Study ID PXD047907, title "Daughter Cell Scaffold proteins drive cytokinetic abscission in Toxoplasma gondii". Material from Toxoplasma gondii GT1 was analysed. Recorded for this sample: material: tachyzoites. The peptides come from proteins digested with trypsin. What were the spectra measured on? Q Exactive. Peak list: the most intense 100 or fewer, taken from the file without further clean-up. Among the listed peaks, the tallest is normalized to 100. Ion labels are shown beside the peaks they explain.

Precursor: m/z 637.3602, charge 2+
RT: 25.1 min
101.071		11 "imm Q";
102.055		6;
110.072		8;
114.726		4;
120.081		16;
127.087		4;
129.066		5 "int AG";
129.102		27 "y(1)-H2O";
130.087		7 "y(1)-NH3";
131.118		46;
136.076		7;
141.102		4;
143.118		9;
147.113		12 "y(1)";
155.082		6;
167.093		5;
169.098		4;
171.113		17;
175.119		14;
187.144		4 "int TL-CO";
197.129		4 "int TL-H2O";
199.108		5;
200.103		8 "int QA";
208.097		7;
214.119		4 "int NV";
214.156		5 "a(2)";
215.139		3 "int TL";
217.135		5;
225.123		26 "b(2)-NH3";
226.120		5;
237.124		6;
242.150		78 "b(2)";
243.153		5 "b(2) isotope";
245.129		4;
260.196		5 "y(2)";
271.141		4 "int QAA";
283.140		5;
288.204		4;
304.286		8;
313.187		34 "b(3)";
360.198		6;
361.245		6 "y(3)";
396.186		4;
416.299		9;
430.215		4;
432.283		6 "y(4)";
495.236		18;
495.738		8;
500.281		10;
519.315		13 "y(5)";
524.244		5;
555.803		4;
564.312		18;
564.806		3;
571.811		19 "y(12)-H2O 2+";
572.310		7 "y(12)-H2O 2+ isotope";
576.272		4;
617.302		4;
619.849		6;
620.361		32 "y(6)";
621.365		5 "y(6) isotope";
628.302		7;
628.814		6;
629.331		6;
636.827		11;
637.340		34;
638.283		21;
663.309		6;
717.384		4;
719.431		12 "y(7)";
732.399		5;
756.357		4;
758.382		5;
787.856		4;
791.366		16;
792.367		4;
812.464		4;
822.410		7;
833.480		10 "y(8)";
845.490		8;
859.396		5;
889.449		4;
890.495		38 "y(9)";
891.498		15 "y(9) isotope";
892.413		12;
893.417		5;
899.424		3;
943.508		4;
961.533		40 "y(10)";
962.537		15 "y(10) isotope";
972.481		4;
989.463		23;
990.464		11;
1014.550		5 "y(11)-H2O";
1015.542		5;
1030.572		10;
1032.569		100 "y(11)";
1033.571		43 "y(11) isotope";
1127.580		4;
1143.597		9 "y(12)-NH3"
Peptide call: LQAAGNVTSATLK (prob. 99%)
Mods: none
Theoretical neutral mass: 1272.7038 Da
Mass error: +1.6 ppm
Bonds covered: 11 of 12
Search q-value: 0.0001
Protein match: protein-serine/threonine phosphatase (TGGT1_232340, S7WBN1)
Protein positions: 462-474
Order not shown by the fragments: L1-Q2